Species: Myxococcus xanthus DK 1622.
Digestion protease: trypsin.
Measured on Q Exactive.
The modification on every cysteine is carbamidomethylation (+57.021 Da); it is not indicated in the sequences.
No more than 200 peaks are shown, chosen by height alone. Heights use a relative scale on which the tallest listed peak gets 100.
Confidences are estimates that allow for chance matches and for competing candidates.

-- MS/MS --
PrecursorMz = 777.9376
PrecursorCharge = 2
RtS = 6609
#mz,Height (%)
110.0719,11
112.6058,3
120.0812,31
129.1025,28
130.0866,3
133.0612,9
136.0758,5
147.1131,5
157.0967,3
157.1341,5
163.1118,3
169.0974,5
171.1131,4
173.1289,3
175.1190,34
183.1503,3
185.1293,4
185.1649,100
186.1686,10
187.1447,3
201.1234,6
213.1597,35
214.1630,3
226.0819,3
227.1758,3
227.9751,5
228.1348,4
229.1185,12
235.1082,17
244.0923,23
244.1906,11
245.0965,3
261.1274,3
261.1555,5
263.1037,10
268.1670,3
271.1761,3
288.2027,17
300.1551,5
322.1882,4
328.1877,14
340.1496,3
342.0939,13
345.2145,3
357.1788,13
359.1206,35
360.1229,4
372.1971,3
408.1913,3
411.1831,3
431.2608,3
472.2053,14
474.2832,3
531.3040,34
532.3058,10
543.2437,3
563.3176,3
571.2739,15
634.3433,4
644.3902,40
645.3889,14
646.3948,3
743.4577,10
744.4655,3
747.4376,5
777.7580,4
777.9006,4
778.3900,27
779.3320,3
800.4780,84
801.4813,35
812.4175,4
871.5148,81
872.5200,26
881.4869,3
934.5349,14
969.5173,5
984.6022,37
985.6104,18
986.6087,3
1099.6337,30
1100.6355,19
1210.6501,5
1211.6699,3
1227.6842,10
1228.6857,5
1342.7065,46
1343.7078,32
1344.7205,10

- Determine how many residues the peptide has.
  It contains 14 residues.

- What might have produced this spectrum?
  - VIDQDLAGVLGWLR [confident]

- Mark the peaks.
  129.1025 = int(GV-CO), 157.0967 = int(GV), 157.1341 = int(LA-CO), 171.1131 = int(LG), 175.1190 = y(1), 185.1293 = int(LA), 185.1649 = a(2), 186.1686 = a(2) 13C, 201.1234 = int(ID-CO), 213.1597 = b(2), 214.1630 = b(2) 13C, 228.1348 = int(AGV), 229.1185 = int(ID), 244.0923 = int(DQ), 245.0965 = int(DQ) 13C, 271.1761 = y(2)-NH3, 288.2027 = y(2), 300.1551 = int(DLA), 328.1877 = b(3), 357.1788 = int(IDQ), 359.1206 = int(DQD), 360.1229 = int(DQD) 13C, 472.2053 = int(IDQD), 474.2832 = y(3), 531.3040 = y(4), 532.3058 = y(4) 13C, 571.2739 = b(5), 644.3902 = y(5), 645.3889 = y(5) 13C, 646.3948 = y(5) 13C2, 743.4577 = y(6), 744.4655 = y(6) 13C, 800.4780 = y(7), 801.4813 = y(7) 13C, 812.4175 = b(8), 871.5148 = y(8), 872.5200 = y(8) 13C, 984.6022 = y(9), 985.6104 = y(9) 13C, 986.6087 = y(9) 13C2, 1099.6337 = y(10), 1100.6355 = y(10) 13C, 1210.6501 = y(11)-NH3, 1227.6842 = y(11), 1228.6857 = y(11) 13C, 1342.7065 = y(12), 1343.7078 = y(12) 13C, 1344.7205 = y(12) 13C2

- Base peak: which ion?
  The m/z 185.1649 peak is a(2), meaning the first 2 residues (VI), charge 1+, minus CO.

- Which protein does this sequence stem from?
  DUF3592 domain-containing protein (MXAN_3887, Q1D5K6), residues 241 to 254.

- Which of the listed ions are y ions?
  y1, y2, y3, y4, y5, y6, y7, y8, y9, y10, y11 and y12.

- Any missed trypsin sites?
  No.